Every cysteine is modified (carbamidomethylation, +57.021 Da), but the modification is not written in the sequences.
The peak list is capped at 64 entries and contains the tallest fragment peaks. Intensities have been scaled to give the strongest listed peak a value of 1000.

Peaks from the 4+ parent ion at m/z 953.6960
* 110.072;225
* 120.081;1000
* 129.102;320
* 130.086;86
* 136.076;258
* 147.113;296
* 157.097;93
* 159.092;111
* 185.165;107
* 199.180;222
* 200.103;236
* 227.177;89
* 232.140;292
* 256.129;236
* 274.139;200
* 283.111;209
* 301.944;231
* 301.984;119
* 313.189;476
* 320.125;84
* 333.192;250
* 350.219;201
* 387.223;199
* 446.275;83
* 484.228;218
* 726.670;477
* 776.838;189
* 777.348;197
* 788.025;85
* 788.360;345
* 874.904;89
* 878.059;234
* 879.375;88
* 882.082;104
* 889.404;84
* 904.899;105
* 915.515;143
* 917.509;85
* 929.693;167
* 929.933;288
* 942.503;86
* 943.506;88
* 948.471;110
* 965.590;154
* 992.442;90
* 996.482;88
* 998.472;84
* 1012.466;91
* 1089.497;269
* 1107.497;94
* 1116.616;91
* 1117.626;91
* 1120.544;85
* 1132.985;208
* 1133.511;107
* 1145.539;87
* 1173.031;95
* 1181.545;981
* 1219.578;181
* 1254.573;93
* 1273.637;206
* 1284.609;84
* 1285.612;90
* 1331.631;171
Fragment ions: y2 +GR = 232.140, y4 +HD = 484.228, y9 = 998.472, y18^2+ = 1012.466, y20^2+ +PG = 1089.497, y20^3+ = 726.670, y22^2+ +PS = 1181.545, y22^3+ = 788.025, b2 +QA = 200.103, b3 +L = 313.189, y6-NH3^2+ = 320.125, y22-NH3^2+ = 1173.031, b12-H2O = 1284.609, b12-NH3 = 1285.612, internal-VHL = 350.219, Imm-H = 110.072, Imm-F = 120.081, Imm-Y = 136.076, y22^3+ 13C = 788.360
Top candidate: QALPSIEM(+15.99)SLDTFPSPGGYNTPEQVHLTQGDHDGR at M+1 (weak, 60%)
Observed mass: 3810.755 Da (M+1 peak)

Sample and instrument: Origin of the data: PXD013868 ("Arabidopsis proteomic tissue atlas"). Sample: Arabidopsis thaliana. Recorded for this sample: strain: Columbia-0; genotype: wild type. The proteins underwent trypsin digestion. These are HCD spectra acquired on Q Exactive HF.